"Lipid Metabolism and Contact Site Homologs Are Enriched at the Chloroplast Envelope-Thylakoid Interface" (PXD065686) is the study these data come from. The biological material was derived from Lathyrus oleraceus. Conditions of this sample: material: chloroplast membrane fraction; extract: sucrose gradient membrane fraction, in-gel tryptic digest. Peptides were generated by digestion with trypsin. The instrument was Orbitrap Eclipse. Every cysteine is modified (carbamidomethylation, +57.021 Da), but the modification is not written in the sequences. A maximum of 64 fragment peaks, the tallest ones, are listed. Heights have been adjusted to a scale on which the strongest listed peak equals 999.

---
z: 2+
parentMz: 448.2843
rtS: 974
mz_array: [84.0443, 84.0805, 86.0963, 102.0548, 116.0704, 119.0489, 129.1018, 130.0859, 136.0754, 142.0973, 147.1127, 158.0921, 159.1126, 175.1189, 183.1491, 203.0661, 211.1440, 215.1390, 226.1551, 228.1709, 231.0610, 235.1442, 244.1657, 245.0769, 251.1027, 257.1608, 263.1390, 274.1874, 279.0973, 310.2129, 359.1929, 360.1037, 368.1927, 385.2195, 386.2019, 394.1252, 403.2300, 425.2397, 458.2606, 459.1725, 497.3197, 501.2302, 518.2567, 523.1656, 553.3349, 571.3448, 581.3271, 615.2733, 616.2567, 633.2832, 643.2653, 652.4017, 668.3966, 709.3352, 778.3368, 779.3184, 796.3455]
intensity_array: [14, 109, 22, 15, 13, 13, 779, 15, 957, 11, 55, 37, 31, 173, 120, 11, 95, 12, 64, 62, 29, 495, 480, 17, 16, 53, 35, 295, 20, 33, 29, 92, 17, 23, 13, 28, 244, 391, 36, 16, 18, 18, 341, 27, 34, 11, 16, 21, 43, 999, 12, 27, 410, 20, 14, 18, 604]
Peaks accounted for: 147.1127 -> y1+, 244.1657 -> y2+, 359.1929 -> y3+, 458.2606 -> y4+, 571.3448 -> y5+, 668.3966 -> y6+, 228.1709 -> b2+, 652.4017 -> b6+, 129.1018 -> y1-H2O+, 130.0859 -> y1-NH3+, 226.1551 -> y2-H2O+, 553.3349 -> y5-H2O+, 211.1440 -> b2-NH3+, 84.0805 -> imm K-NH3, 86.0963 -> imm L/I
Top candidate: VKPIVDPK
Confidence: high
Theoretical neutral mass: 894.5539 Da
Precursor mass error: +0.2 ppm
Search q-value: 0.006
Organism: Pisum sativum
Apparently also in the isolation window: VYDDEVR/2 at m/z 448.21, with 175.1189 -> y1+, 263.1390 -> b2+, 274.1874 -> y2+, 403.2300 -> y3+, 518.2567 -> y4+, 633.2832 -> y5+, 796.3455 -> y6+